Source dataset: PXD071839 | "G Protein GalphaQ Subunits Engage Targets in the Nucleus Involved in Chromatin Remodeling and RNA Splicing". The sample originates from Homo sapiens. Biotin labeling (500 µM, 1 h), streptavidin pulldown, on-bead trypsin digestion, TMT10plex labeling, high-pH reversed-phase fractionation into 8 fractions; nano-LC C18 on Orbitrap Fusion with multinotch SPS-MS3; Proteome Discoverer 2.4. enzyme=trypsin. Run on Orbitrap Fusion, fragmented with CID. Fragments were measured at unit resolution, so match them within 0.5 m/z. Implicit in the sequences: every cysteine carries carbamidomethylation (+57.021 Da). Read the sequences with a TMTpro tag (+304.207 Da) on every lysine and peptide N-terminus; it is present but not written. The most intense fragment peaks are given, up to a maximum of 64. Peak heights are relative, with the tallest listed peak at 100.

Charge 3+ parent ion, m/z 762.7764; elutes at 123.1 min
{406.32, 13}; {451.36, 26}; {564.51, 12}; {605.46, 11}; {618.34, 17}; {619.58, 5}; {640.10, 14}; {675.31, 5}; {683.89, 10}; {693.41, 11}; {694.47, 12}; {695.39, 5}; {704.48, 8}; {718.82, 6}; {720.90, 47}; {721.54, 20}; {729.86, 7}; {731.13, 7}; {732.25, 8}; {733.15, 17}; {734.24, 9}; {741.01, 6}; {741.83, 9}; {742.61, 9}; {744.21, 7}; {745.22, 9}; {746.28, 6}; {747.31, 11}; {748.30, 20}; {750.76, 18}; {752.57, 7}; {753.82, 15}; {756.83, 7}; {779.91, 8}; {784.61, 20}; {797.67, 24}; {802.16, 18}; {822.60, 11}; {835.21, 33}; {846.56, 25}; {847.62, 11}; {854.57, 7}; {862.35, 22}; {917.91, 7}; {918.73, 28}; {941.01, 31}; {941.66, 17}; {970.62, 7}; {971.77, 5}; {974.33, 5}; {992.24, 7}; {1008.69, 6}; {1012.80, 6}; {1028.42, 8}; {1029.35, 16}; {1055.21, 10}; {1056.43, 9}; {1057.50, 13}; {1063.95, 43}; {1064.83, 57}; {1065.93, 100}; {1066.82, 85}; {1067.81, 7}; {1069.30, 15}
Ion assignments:
b1	406.32
y1	451.36
y2	564.51
b3	618.34
b6²⁺	640.10
y3	693.41
y6²⁺	720.90
b7²⁺	733.15
b8²⁺	797.67
y4	822.60
y8²⁺	835.21
b5	846.56
b5 iso1	847.62
b9²⁺	862.35
b10²⁺	918.73
y10²⁺	941.01
y5	1008.69
First choice: TPDLDKWEEIK
How sure: confident, 99%
Close rivals: nothing close
Molecular formula: C86[13C]21H171N17[15N]6O30 | Calculated monoisotopic mass: 2285.3089 Da | Precursor mass error: -0.7 ppm | Protein match: Rapamycin-insensitive companion of mTOR (RICTOR, Q6R327) | Location: 911-921 | Neutral mass: 2285.307 Da